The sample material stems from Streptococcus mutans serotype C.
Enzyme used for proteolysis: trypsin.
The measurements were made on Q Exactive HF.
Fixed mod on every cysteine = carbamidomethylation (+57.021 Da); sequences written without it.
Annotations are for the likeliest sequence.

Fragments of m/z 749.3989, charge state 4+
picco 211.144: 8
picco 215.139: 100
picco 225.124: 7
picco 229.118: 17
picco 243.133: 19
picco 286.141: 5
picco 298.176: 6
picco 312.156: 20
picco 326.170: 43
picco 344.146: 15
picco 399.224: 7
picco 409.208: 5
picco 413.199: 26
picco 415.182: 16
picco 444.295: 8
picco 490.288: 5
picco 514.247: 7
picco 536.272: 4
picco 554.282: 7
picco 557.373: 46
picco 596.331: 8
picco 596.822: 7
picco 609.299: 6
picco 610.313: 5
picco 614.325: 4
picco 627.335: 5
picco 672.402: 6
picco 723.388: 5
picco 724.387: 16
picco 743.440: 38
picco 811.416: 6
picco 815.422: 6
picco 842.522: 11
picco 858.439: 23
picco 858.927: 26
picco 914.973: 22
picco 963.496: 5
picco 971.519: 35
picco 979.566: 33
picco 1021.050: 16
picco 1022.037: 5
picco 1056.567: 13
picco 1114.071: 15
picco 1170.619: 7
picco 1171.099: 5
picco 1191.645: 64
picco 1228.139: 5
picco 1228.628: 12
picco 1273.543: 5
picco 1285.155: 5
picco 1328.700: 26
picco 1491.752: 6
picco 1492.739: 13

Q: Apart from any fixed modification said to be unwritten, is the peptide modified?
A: No, nothing to report.

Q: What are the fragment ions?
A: y4 = 444.295 | y5 = 557.373 | y6 = 672.402 | y7 = 743.440 | y8 = 842.522 | y9 = 979.566 | y9^2 = 490.288 | y11 = 1191.645 | y11^2 = 596.331 | y12 = 1328.700 | y13 = 1491.752 | y15^2 = 858.439 | y16^2 = 914.973 | y16^3 = 610.313 | y17^2 = 971.519 | y18^2 = 1021.050 | y19^2 = 1056.567 | y20^2 = 1114.071 | y21^2 = 1170.619 | y22^2 = 1228.139 | b2 = 243.133 | b2-H2O = 225.124 | b3-H2O = 312.156 | b4-H2O = 409.208 | a2 = 215.139 | int PL = 211.144 | int LD = 229.118 | int DAV = 286.141 | int ISP = 298.176 | int PLD = 326.170 | int DLD = 344.146 | int LDAV = 399.224 | int SPLD = 413.199 | int DLDA = 415.182 | int PLDLD = 554.282

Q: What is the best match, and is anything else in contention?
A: EISPLDLDAVIISHYHPDHVADLGVLR
Chance of being right: 99%